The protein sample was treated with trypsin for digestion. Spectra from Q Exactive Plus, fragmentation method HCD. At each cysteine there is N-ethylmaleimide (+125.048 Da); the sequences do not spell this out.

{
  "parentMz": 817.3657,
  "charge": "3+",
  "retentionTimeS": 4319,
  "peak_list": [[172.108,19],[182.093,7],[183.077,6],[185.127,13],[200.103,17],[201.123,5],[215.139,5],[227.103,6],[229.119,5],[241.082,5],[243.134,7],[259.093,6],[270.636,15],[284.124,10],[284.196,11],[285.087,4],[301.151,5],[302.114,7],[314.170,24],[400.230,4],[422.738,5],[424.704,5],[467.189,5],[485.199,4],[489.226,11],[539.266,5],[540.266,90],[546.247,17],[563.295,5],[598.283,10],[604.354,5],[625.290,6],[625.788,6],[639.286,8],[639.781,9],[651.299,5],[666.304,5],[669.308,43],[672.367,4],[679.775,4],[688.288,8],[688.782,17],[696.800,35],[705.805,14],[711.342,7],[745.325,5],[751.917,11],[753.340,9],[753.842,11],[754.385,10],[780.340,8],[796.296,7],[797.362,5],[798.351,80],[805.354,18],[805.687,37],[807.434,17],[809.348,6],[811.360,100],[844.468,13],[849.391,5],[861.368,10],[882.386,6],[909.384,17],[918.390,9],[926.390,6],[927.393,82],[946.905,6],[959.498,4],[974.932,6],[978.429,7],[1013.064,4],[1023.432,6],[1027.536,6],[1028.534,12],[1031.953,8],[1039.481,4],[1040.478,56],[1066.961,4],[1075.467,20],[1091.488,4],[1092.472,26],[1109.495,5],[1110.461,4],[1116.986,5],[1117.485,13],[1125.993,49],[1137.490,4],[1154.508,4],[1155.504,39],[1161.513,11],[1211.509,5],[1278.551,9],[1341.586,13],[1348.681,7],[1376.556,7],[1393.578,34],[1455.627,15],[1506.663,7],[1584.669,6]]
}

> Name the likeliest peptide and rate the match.
QATSNLNHENWDLEEEPEER[+10.0083] (99%)

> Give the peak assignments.
y1 +R[+10.0083]	185.127
y2 +E	314.170
y4 +PE	540.266
y4²⁺	270.636
y5 +E	669.308
y6 +E	798.351
y7 +E	927.393
y8 +L	1040.478
y9 +D	1155.504
y10 +W	1341.586
y11 +N	1455.627
y12 +E	1584.669
y13²⁺ +H	861.368
y14²⁺ +N	918.390
y15²⁺ +L	974.932
y16²⁺ +N	1031.953
y17²⁺ +S	1075.467
y18²⁺ +T	1125.993
y19²⁺ +A	1161.513
b2 +QA	200.103
b3 +T	301.151
b10	1109.495
b12²⁺ +WD	705.805
y5-H2O	651.299
y6-H2O	780.340
y7-H2O	909.384
y9-H2O	1137.490
y17-NH3²⁺	1066.961
y18-H2O²⁺	1116.986
y18-NH3²⁺	1117.485
b2-H2O	182.093
b2-NH3	183.077
b3-NH3	284.124
b5-NH3	485.199
b6-NH3	598.283
b7-H2O	711.342
b8-NH3	849.391
b8-H2O²⁺	424.704
b9-NH3	978.429
b9-H2O²⁺	489.226
b10-H2O	1091.488
b10-NH3	1092.472
b10-H2O²⁺	546.247
b11-NH3	1278.551
b11-H2O²⁺	639.286
b11-NH3²⁺	639.781
b12-NH3	1393.578
b12-H2O²⁺	696.800
b13-NH3	1506.663
b13-H2O²⁺	753.340
b13-NH3²⁺	753.842
b15-H2O²⁺	882.386
b16-H2O²⁺	946.905
a2	172.108
precursor-H2O³⁺	811.360
int. DL-CO	201.123
int. LE-CO	215.139
int. EP	227.103
int. DL	229.119
int. EE-H2O	241.082
int. LE	243.134
int. EE	259.093
int. WD	302.114

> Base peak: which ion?
m/z 811.360, ion precursor-H2O³⁺, the whole peptide after loss of water.

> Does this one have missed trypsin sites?
Missed cleavages: none.

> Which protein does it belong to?
Nuclear pore complex protein Nup50 (Nup50, Q7K0D8), residues 6 to 25.